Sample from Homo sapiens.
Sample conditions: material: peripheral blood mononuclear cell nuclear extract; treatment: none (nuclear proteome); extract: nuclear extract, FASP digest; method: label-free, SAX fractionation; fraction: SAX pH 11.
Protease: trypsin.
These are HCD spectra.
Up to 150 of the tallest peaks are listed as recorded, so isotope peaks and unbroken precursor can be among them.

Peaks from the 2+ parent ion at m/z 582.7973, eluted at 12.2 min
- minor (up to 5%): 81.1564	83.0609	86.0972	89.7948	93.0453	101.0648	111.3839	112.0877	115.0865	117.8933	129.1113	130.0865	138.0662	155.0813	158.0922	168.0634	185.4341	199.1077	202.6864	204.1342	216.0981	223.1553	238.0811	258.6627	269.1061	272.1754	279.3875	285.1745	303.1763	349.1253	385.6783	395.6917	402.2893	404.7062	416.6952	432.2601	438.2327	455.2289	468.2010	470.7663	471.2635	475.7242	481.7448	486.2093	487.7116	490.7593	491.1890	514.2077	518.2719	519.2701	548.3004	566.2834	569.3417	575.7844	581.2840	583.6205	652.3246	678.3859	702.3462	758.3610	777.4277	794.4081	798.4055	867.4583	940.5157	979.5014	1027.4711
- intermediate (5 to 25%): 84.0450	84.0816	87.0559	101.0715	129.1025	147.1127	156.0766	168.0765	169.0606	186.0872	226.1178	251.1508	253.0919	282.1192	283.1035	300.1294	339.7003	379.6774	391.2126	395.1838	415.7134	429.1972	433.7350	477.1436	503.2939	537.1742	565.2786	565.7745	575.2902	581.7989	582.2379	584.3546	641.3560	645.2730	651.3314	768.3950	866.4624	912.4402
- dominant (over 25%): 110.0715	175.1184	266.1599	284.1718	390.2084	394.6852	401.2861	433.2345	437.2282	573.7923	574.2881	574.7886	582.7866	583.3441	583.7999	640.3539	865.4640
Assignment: QGNPQHLSQR
Match confidence: 0.99
Theoretical neutral mass: 1163.5796 Da
Explained intensity: 50%
Protein: B-cell lymphoma/leukemia 11B (BCL11B, Q9C0K0)
Taxon: Homo sapiens
Residues the ladder does not order: Q1-G2, P4-Q5
Peak identities: immonium Q-NH3 = 84.0450; immonium L/I = 86.0972; immonium N = 87.0559; a1 = 101.0715; immonium H = 110.0715; immonium R-NH3 = 112.0877; a2 = 158.0922; b2-H2O = 168.0765; b2-NH3 = 169.0606; y1 = 175.1184; b2 = 186.0872; internal SQ = 216.0981; internal HL-CO = 223.1553; internal PQ = 226.1178; internal HL = 251.1508; b3-H2O = 282.1192; b3-NH3 = 283.1035; b3 = 300.1294; y2 = 303.1763; b7-NH3++ = 379.6774; y3 = 390.2084; y3 isotope = 391.2126; y7++ = 433.2345; y7++ isotope = 433.7350; y8-NH3++ = 481.7448; y4 = 503.2939; parent-H2O++ = 573.7923; parent-NH3++ = 574.2881; parent-NH3++ isotope = 574.7886; parent-NH3++ 2nd isotope = 575.2902; y5 = 640.3539; y5 isotope = 641.3560; b6-NH3 = 645.2730; b7-NH3 = 758.3610; y7 = 865.4640; y7 isotope = 866.4624; y7 2nd isotope = 867.4583; y8 = 979.5014